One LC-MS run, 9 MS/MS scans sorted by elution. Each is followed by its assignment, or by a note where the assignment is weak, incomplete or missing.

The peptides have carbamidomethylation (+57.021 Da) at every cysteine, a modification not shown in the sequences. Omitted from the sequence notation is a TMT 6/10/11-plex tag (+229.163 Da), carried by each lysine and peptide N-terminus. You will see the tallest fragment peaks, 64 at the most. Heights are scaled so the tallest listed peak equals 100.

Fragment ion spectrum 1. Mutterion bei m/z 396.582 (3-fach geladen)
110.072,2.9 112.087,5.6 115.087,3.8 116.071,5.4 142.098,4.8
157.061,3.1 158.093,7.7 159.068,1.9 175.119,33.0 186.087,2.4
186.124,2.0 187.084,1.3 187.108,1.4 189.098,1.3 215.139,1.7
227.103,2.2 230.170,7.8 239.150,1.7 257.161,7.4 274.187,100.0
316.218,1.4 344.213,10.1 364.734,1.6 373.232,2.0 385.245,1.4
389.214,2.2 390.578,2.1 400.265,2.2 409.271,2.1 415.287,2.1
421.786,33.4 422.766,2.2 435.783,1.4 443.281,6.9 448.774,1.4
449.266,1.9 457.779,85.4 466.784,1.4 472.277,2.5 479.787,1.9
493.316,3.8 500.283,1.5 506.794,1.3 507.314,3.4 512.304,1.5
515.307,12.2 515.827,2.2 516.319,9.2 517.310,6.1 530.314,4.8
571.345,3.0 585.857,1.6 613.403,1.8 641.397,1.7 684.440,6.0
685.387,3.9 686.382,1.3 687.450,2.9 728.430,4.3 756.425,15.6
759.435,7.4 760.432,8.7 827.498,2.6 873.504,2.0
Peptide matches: unknown
Measured neutral mass: 1186.724 Da

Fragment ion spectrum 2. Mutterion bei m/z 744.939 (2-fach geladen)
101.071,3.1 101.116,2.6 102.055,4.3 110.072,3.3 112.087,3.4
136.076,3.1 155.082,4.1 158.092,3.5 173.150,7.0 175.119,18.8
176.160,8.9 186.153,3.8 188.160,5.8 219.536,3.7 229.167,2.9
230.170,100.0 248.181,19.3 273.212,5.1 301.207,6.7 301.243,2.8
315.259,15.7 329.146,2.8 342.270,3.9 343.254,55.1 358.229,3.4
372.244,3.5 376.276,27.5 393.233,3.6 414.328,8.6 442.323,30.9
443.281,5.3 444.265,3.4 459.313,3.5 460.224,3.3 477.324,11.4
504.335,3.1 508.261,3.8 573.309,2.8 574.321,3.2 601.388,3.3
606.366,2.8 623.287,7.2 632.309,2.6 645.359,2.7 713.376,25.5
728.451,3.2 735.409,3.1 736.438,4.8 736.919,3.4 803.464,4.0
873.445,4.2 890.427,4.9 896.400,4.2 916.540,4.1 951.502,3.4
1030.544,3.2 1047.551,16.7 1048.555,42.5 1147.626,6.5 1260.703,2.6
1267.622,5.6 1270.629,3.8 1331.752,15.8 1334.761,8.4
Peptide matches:
1. LVPSQEETK	0.85
2. anything else	0.15
Mods: only the fixed ones
Chemical formula: C60[13C]8H115N13[15N]2O21
From protein: Nuclear autoantigenic sperm protein (NASP, P49321)
Measured neutral mass: 1487.863 Da
Fragment assignments: 101.071 immonium Q; 102.055 immonium E; 230.170 tag ion; 315.259 a1; 343.254 b1; 376.276 y1; 414.328 a2; 442.323 b2; 459.313 y2-18; 477.324 y2; 606.366 y3; 735.409 y4; 1047.551 y7

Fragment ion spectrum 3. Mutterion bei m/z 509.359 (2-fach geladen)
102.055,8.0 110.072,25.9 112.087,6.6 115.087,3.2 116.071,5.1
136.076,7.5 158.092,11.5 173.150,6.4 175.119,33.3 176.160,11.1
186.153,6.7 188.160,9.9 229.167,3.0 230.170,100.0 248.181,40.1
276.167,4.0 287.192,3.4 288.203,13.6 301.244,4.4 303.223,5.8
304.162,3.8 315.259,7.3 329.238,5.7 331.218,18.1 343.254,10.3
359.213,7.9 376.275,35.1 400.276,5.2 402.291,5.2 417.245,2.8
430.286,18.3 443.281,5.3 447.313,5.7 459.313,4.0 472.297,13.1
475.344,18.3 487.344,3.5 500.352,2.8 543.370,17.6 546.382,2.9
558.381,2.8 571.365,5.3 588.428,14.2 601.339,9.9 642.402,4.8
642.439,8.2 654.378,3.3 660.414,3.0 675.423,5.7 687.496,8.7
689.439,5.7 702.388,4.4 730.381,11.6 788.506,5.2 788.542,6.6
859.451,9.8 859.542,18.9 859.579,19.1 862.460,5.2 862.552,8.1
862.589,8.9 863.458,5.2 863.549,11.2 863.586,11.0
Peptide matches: unknown
Measured neutral mass: 1016.703 Da

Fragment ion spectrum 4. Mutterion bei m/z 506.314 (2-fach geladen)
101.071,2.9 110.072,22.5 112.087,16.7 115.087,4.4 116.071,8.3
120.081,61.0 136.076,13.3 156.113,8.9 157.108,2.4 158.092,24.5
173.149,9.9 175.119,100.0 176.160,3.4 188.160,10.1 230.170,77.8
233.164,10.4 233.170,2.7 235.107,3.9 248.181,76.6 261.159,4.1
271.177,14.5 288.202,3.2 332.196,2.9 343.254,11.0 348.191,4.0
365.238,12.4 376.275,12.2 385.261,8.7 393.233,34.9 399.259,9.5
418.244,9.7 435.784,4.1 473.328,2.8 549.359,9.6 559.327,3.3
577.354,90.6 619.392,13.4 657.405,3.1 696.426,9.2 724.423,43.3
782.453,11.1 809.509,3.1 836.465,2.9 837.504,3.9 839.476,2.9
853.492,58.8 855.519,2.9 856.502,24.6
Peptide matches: no reliable match
Measured neutral mass: 1010.613 Da

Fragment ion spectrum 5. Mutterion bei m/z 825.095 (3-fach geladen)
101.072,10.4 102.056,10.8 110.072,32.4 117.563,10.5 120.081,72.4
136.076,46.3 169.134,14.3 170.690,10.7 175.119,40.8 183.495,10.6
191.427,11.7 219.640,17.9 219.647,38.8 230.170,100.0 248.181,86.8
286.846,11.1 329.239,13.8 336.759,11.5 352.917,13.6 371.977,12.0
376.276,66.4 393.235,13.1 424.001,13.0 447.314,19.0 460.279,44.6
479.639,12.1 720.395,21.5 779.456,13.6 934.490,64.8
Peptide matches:
1. VMPYVDILFGNETEAATFAR	0.85
2. anything else	0.15
Mods: only the fixed ones
Chemical formula: C110[13C]4H174N25[15N]O33S
From protein: Adenosine kinase (ADK, P55263)
Measured neutral mass: 2472.263 Da
Fragment assignments: 102.056 immonium E; 120.081 immonium F; 136.076 immonium Y; 175.119 y1; 230.170 tag ion; 329.239 b1; 460.279 b2; 720.395 b4; 934.490 b6

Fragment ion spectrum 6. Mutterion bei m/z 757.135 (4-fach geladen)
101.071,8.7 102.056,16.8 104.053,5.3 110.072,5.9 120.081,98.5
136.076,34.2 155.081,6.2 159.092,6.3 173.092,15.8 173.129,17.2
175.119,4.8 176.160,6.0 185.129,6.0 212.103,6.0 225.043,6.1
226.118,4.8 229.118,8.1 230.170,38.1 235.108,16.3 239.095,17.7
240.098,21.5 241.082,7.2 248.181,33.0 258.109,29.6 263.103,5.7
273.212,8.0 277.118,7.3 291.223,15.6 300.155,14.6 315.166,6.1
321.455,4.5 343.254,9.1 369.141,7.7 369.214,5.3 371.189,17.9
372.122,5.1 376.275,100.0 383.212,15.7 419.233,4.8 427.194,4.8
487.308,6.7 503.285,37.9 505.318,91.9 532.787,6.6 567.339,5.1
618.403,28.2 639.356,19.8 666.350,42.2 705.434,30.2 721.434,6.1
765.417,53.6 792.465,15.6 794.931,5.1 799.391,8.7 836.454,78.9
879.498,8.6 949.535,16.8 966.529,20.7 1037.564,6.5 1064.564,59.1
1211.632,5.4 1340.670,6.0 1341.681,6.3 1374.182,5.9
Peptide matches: no peptide assigned
Measured neutral mass: 3024.511 Da

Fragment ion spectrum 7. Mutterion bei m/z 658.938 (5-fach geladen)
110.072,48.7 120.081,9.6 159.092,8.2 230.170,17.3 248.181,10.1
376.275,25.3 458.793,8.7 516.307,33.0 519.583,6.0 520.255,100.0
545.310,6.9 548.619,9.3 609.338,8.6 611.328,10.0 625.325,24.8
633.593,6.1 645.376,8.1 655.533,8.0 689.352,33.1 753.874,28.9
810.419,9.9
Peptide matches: no confident match
Measured neutral mass: 3289.654 Da

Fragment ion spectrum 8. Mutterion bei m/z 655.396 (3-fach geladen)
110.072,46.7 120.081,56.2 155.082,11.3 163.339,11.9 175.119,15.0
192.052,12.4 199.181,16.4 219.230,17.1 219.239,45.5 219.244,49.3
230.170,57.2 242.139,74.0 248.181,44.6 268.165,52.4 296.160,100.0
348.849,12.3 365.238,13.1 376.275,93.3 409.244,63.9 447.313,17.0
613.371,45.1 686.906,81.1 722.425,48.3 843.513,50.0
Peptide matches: unassigned
Measured neutral mass: 1963.166 Da

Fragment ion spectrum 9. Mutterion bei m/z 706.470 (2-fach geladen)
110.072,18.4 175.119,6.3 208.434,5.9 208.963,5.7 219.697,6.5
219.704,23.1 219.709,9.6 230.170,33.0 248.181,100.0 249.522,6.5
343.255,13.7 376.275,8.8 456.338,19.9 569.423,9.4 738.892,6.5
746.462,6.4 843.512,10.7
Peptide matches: unassigned
Measured neutral mass: 1410.925 Da

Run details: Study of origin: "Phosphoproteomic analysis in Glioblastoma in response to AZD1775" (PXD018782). The sample under study is from Homo sapiens. The enzyme used for digestion was trypsin. How were the ions fragmented? By HCD.